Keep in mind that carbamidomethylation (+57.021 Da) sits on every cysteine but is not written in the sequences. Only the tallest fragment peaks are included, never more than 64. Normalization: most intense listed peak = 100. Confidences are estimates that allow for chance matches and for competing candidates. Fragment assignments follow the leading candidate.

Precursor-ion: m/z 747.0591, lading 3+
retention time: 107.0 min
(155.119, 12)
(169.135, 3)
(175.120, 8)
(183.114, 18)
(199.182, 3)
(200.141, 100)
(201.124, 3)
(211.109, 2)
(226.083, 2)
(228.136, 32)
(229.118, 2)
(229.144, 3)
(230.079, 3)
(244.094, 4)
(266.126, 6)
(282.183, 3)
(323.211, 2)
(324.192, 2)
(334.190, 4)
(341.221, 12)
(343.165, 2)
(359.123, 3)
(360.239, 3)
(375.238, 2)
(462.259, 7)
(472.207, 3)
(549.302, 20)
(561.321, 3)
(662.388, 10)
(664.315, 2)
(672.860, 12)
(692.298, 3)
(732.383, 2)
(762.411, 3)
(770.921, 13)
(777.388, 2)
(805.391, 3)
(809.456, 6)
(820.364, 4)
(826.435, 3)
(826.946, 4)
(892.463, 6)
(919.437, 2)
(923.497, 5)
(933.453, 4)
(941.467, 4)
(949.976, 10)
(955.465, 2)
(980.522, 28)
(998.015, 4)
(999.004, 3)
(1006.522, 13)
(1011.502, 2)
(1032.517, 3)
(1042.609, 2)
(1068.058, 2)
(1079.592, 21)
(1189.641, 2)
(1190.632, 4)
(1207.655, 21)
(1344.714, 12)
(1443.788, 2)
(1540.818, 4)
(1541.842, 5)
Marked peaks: 175.120 (y1), 375.238 (y3), 549.302 (y5), 662.388 (y6), 809.456 (y7), 923.497 (y8), 980.522 (y9), 1079.592 (y10), 1207.655 (y11), 1344.714 (y12), 672.860 (y12²⁺), 1443.788 (y13), 770.921 (y14²⁺), 892.463 (y16²⁺), 949.976 (y17²⁺), 1006.522 (y18²⁺), 228.136 (b2), 341.221 (b3), 1032.517 (b9), 1189.641 (y11-H2O), 1190.632 (y11-NH3), 762.411 (y14-NH3²⁺), 826.435 (y15-H2O²⁺), 941.467 (y17-NH3²⁺), 998.015 (y18-NH3²⁺), 211.109 (b2-NH3), 323.211 (b3-H2O), 324.192 (b3-NH3), 200.141 (a2), 183.114 (IS-H2O internal), 201.124 (IS internal), 226.083 (NE-H2O internal), 229.118 (LD internal), 230.079 (DN internal), 244.094 (NE internal), 266.126 (HQ internal), 334.190 (PVH internal), 343.165 (LDN internal), 359.123 (DNE internal), 472.207 (LDNE internal), 561.321 (PVHQV internal)
Best hit: NLLDNEPVHQVGNFISSSLR
Reliability: 99%
Other contenders: none close
PTMs: none
Molecular formula: C97H155N29O32
Intensity explained: 84%
Bonds covered: 15 of 19
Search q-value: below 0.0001
Measured neutral mass: 2238.155 Da
Residues whose order the peaks leave open: N1-L2, N5-E6, S18-L19

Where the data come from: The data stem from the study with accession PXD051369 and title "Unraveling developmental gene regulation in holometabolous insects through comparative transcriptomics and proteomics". Source organism: Bombyx mori. Sample details: material: whole animal; time: egg, freshly laid (white); stage: egg. Peptides were generated by digestion with trypsin. The instrument was Orbitrap Exploris 480, and the fragmentation method was HCD.